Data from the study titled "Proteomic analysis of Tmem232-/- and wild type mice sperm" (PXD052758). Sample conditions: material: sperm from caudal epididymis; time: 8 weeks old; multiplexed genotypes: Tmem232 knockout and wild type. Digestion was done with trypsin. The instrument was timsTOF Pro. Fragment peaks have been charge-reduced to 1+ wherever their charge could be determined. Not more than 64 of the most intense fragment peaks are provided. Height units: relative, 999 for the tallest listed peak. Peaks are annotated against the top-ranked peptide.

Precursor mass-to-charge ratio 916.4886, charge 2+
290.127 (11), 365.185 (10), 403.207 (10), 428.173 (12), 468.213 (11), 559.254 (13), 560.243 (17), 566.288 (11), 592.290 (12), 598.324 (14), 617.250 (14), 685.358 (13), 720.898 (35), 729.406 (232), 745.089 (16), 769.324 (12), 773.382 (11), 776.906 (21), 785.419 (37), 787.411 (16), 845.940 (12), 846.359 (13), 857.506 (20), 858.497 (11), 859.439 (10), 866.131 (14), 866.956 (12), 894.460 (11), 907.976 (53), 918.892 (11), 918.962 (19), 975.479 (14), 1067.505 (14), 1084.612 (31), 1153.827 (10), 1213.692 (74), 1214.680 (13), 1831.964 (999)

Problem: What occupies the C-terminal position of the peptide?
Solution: R (arginine).

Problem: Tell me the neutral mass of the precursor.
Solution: The m/z less the proton mass (1.00728), all multiplied by 2, is 1830.963 Da.

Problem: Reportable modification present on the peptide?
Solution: None to report.

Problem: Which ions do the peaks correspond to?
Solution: 403.207 -> y3, 729.406 -> y6, 857.506 -> y7, 1084.612 -> y9, 720.898 -> y12++, 785.419 -> y13++, 866.956 -> y14++, 975.479 -> b8, 598.324 -> y10-NH3++, 776.906 -> y13-NH3++, 907.976 -> parent-NH3++, 1831.964 -> parent

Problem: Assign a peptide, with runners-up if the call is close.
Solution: VYELDQNLKPTKPMR, secure, 99%

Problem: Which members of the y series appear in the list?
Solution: y3, y6, y7, y9, y12, y13 and y14.

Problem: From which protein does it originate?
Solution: Phosphoglycerate mutase 2 (Pgam2, O70250), residues 217 to 231.

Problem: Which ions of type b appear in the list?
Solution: b8.